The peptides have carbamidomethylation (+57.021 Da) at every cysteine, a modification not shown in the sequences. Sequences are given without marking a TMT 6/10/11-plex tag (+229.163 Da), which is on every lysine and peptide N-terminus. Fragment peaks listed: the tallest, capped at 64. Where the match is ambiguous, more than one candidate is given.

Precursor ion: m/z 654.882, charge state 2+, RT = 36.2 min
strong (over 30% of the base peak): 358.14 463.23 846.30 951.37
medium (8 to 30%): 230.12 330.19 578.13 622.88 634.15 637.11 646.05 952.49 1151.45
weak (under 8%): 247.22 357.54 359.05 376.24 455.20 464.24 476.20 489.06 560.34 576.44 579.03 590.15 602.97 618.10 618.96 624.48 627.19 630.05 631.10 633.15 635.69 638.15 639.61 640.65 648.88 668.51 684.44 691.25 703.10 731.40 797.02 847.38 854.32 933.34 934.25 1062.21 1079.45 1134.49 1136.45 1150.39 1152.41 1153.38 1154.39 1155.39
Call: QPYIDSK (99%)
Modifications: only the fixed ones
Theoretical neutral mass: 1307.7491 Da
Explained intensity: 73%
Backbone bonds with an ion: 4 of 6
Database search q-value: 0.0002
Source protein: Inactive dipeptidyl peptidase 10 (Dpp10, Q6NXK7)
Location: 638-644
Taxon: Mus musculus
Precursor neutral mass: 1307.749 Da
Peak annotations:
| m/z | ion |
|---|---|
| 463.23 | y2 |
| 578.13 | y3 |
| 691.25 | y4 |
| 951.37 | y6 |
| 476.20 | y6++ |
| 358.14 | b1 |
| 618.10 | b3 |
| 731.40 | b4 |
| 846.30 | b5 |
| 330.19 | a1 |
| 646.05 | prec-H2O++ |
| 464.24 | y2 iso1 |
| 579.03 | y3 iso1 |
| 618.96 | b3 iso1 |
| 847.38 | b5 iso1 |
| 952.49 | y6 iso1 |

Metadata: Organism: Mus musculus. Enzyme used for proteolysis: trypsin. The data were collected using CID fragmentation. MS2 resolution: low (0.5 m/z tolerance).